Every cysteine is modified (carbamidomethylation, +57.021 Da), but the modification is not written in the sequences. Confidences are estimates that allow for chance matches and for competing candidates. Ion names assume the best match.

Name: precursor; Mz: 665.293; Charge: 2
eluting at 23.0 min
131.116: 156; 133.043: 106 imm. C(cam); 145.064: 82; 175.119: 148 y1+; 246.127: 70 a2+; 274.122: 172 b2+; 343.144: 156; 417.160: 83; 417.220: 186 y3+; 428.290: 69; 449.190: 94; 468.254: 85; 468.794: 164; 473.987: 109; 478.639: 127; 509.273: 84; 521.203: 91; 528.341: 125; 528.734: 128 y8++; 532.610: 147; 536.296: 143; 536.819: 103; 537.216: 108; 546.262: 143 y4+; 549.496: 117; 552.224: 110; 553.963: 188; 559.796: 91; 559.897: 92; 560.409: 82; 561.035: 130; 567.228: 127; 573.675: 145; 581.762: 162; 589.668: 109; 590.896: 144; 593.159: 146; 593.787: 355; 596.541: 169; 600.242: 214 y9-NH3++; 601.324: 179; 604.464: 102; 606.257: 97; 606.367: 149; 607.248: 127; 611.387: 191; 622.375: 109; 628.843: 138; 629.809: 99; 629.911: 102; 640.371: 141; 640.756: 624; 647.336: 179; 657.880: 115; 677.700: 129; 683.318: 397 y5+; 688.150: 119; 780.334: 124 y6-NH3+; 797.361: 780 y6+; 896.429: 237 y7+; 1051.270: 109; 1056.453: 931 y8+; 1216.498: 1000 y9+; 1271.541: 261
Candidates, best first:
* ICCVNHEQNR [0.99]
Chemical formula: C51H84N20O18S2
Calculated monoisotopic mass: 1328.5714 Da
Bonds covered: 8 of 9
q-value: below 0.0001
Observed mass: 1328.571 Da

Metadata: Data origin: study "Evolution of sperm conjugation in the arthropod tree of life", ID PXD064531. Recorded for this sample: organism: Cuerna striata; material: spermatostyles (pooled from several males); extract: SDS-PAGE gel slice, in-gel tryptic digest; fraction: gel slice 2. The peptides result from digestion with trypsin. For these measurements the instrument was Orbitrap Fusion Lumos.